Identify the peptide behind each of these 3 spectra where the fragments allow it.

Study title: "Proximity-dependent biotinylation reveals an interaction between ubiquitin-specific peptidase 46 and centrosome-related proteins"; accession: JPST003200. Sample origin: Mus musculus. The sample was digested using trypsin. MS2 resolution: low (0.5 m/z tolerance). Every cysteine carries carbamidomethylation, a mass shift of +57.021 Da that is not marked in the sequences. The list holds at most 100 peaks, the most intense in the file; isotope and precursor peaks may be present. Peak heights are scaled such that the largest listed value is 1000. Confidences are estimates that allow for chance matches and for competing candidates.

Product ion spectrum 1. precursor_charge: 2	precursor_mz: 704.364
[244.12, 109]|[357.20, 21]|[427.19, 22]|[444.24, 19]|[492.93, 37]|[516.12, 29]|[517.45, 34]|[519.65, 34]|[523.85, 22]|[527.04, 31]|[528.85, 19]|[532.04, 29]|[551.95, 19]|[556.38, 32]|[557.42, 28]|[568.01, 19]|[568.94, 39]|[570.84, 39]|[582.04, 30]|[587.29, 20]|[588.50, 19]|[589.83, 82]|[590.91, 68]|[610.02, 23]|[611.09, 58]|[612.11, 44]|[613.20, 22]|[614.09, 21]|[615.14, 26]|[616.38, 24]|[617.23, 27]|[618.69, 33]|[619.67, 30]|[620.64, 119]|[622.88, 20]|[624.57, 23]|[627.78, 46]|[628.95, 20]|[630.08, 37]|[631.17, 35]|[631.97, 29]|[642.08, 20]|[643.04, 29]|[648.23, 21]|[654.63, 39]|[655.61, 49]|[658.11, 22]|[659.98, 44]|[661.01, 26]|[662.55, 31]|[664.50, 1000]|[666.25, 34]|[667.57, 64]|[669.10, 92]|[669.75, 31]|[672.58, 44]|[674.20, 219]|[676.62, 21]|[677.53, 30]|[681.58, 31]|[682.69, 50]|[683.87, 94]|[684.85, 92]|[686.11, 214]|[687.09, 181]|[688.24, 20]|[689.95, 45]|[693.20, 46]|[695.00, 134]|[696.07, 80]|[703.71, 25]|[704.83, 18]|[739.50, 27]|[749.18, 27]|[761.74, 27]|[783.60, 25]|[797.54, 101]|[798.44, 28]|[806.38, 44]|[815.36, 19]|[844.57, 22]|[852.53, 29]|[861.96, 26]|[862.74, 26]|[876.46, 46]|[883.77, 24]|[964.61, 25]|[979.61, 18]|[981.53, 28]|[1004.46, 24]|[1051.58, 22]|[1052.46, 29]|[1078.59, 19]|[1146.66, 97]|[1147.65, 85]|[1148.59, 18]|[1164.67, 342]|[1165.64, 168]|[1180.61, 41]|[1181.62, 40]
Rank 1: VQQAELHTGSLPQ
Estimated confidence: near certain
Alternative assignments: none found
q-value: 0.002
Ions assigned:
- y2, 244.12
- y3, 357.20
- y4, 444.24
- y7, 739.50
- y8, 852.53
- y9, 981.53
- y10, 1052.46
- y11, 1180.61
- b5, 556.38
- b6, 669.10
- b7, 806.38
- b10, 1051.58
- b11, 1164.67
- b11-H2O, 1146.66
- b11 M+1, 1165.64

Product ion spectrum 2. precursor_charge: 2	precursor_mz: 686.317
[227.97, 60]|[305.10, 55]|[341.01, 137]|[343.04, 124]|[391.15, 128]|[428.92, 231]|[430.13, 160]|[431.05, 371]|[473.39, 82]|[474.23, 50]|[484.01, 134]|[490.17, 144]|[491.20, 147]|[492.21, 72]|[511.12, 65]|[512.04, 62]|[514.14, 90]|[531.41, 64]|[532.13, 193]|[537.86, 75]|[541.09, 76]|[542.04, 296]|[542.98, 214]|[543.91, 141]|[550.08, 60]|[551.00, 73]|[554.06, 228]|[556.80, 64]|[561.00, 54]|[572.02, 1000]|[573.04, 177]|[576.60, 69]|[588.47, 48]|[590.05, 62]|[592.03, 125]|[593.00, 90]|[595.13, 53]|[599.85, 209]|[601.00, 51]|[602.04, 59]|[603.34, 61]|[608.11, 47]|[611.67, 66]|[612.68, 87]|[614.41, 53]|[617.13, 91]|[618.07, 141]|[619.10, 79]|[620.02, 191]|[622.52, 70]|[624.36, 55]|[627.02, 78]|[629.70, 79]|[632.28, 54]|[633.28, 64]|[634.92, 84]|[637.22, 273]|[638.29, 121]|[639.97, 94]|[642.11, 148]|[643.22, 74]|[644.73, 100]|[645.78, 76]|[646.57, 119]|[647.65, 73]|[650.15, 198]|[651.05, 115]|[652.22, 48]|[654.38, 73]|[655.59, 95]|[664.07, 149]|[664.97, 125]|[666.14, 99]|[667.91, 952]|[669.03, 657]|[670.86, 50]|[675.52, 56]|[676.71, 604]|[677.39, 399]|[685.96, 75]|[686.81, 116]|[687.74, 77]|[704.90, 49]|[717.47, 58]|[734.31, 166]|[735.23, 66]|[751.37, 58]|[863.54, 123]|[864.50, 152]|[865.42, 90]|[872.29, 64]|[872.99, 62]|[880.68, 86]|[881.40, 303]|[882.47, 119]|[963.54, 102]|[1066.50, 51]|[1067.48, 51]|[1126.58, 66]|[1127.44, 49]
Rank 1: LNYVFNEGEANT selected as M+1
Estimated confidence: near certain
Alternative assignments: none found
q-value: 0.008
Ions assigned:
- y3, 305.10
- y5, 491.20
- y8, 881.40
- b2, 227.97
- b3, 391.15
- b4, 490.17
- b5, 637.22
- b6, 751.37
- b9, 1066.50
- y7 or b6-NH3, 734.31
- precursor-H2O^2, 676.71
- b5 M+1, 638.29
- y8 M+1, 882.47

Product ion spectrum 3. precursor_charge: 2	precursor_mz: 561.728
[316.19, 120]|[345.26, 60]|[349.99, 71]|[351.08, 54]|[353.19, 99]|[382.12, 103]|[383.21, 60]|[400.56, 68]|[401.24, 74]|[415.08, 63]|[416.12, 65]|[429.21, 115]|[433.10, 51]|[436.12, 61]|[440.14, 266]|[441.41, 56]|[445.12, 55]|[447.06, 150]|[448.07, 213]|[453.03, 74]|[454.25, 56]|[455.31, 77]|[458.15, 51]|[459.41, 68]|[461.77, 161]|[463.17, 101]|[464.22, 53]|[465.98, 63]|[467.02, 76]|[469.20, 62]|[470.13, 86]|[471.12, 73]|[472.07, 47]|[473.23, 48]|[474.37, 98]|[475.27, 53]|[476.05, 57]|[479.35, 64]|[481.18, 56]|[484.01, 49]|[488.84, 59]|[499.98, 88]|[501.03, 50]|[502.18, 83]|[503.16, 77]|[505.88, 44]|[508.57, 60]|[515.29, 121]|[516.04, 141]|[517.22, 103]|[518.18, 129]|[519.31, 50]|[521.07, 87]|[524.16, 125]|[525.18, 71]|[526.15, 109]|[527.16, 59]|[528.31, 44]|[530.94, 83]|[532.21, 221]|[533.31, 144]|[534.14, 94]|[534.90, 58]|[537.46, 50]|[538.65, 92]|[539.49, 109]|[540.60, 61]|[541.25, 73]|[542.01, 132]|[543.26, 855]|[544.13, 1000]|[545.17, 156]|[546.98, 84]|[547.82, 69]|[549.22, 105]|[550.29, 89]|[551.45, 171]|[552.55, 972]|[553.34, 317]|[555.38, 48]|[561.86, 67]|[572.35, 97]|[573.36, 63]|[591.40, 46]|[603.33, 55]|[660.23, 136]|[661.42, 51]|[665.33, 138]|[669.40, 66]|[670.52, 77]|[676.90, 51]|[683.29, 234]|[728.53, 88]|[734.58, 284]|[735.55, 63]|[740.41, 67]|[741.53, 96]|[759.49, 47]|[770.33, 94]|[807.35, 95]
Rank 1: GGGGSFGYSYGGG
Estimated confidence: likely
Alternative assignments: none found
Ions assigned:
- y4, 353.19
- y5, 440.14
- y7, 660.23
- y8, 807.35
- b5, 316.19
- b6, 463.17
- b8, 683.29
- b9, 770.33
- b7-H2O, 502.18
- b8-H2O, 665.33
- precursor-H2O^2, 552.55
- y7 M+1, 661.42